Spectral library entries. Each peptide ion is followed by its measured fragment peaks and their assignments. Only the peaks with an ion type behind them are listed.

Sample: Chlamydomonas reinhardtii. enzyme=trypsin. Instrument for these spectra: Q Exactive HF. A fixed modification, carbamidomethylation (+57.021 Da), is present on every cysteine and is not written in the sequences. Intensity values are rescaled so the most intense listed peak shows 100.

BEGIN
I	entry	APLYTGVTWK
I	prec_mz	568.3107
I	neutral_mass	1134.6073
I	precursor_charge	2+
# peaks
141.102; 7 [a2]
147.113; 5 [y1]
159.091; 7 [W immonium]
169.097; 9 [b2]
333.191; 6 [y2]
434.241; 20 [y3]
590.331; 22 [y5]
691.380; 21 [y6]
836.421; 49 [y7-H2O]
854.436; 44 [y7]
967.517; 100 [y8]
END
Reliability: 99%

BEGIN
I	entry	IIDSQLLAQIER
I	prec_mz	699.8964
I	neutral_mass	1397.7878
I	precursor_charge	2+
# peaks
175.119; 2 [y1]
199.181; 5 [a2]
227.175; 2 [b2]
331.127; 1 [internal-DSQ]
342.204; 2 [b3]
444.208; 3 [internal-IDSQ]
545.302; 3 [y4]
557.292; 3 [b5]
616.340; 13 [y5]
729.426; 23 [y6]
842.506; 35 [y7]
970.568; 7 [y8]
1057.595; 30 [y9]
1155.590; 8 [y10-NH3]
1172.627; 100 [y10]
END
Reliability: 90%

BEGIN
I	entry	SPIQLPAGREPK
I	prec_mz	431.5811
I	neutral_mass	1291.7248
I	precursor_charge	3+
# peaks
129.102; 19 [y1-H2O]
130.087; 6 [y1-NH3]
147.113; 7 [y1]
226.155; 2 [y2-H2O]
244.165; 10 [y2]
377.713; 9 [y7 2+]
434.260; 4 [y8 2+]
586.331; 15 [y5]
657.360; 12 [y6]
747.393; 13 [b8-NH3]
754.420; 100 [y7]
867.498; 19 [y8]
END
Reliability: 99%

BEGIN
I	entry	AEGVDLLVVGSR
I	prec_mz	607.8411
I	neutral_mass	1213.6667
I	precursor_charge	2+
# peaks
102.055; 2 [E immonium]
173.091; 6 [a2]
175.119; 12 [y1]
199.180; 4 [internal-LL-CO]
201.087; 8 [b2]
213.158; 2 [internal-LV]
227.174; 5 [internal-LL]
258.109; 9 [b3]
272.123; 3 [internal-GVD]
319.170; 6 [y3]
339.165; 7 [b4-H2O]
385.206; 8 [internal-GVDL]
418.242; 14 [y4]
517.308; 23 [y5]
630.391; 36 [y6]
743.473; 42 [y7]
858.501; 100 [y8]
1014.589; 85 [y10]
END
Reliability: 99%